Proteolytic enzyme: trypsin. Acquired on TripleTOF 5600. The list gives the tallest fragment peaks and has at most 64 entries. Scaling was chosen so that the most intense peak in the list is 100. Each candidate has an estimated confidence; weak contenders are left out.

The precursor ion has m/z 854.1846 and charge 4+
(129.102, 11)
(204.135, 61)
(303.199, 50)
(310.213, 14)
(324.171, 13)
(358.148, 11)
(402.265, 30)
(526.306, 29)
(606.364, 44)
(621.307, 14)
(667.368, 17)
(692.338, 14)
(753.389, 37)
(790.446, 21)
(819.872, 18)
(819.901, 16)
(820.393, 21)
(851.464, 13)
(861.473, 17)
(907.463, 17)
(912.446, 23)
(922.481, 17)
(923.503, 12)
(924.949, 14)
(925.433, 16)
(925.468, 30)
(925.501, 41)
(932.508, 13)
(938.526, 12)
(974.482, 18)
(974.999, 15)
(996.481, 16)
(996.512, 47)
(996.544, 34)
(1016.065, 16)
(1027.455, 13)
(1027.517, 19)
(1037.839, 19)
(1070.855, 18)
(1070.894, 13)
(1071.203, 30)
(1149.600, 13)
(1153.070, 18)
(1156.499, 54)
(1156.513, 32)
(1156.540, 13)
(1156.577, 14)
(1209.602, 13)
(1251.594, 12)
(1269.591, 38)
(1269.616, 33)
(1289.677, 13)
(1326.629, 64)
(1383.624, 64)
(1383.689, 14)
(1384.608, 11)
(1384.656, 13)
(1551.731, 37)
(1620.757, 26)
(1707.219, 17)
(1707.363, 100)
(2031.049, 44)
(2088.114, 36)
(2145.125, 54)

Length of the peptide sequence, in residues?
34 residues in total.

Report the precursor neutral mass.
3412.709 Da, which is the difference m/z − 1.00728 multiplied by 4.

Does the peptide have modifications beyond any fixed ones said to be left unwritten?
Yes. Reportable: oxidation on M28.

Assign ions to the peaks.
y2 +GK at 204.14, y3 +V at 303.20, y4 +V at 402.27, y6 +GF at 606.36, y7 +M[Oxidation] at 753.39, y9 +AT at 925.47, y10 +A at 996.51, y20 at 2031.05, y20++ at 1016.07, y21 +G at 2088.11, y22 +G at 2145.13, y25++ +DEL at 1251.59, b5 at 526.31, b9 at 912.45, b10 +D at 1027.46, b11 +E at 1156.51, b12 +L at 1269.62, b13 +G at 1326.63, b14 +G at 1383.62, b14++ at 692.34, b16 +PA at 1551.73, b17++ +S at 819.90, b19++ +PL at 924.95, b20++ +V at 974.48, b23++ +LDE at 1153.07, b24++ +I at 1209.60, y1-H2O at 129.10, y8-CH4SO at 790.45, y9-CH4SO at 861.47, y9-H2O at 907.46, y10-CH4SO at 932.51, y13-CH4SO at 1289.68, y18-NH3++ at 923.50, b17-H2O at 1620.76, precursor++ at 1707.36, internal PLV at 310.21, internal PLVLDE at 667.37, b17++ isotope at 820.39, b20++ isotope at 975.00, b14 isotope at 1384.61

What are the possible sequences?
AAVQRPSSDDELGGPASPLVLDEIAATM[Oxidation]GFVVGK
Estimated probability: 99%

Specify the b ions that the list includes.
b5, b9, b10, b11, b12, b13, b14, b16, b17, b19, b20, b23 and b24.